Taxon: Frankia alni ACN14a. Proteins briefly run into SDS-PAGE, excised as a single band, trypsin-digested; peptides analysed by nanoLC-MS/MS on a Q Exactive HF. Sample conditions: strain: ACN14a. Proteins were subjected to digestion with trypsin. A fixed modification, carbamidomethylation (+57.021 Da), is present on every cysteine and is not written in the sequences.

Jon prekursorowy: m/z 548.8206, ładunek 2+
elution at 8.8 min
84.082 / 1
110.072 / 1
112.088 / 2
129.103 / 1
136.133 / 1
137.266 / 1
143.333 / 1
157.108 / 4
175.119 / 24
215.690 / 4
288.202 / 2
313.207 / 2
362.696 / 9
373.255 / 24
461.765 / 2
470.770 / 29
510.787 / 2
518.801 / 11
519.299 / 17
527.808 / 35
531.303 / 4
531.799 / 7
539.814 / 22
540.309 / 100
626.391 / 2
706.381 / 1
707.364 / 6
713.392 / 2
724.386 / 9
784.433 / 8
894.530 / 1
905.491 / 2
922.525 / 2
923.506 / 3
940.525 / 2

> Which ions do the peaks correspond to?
{"y1+ +R": 175.12, "y3+ +VV": 373.26, "y7+": 713.39, "y8+ +A": 784.43, "y9+ +R": 940.53, "y9++": 470.77, "b2+ +RR": 313.21, "b7+": 724.39, "b7++": 362.70, "b9+ +VV": 922.53, "b9++": 461.77, "y1-H2O+": 157.11, "y9-NH3+": 923.51, "b7-H2O+": 706.38, "b7-NH3+": 707.36, "b9-NH3+": 905.49, "a9+": 894.53, "parent-H2O++": 539.81, "parent-NH3++": 540.31, "immonium R-NH3": 112.09}

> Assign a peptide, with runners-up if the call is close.
1) RRAPAGDVVR - 99%

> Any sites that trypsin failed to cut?
2; cleavage was missed after R1 and R2.

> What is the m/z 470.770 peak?
The annotation at m/z 470.770 is y9++, which stands for the last 9 residues (RAPAGDVVR), charge 2+.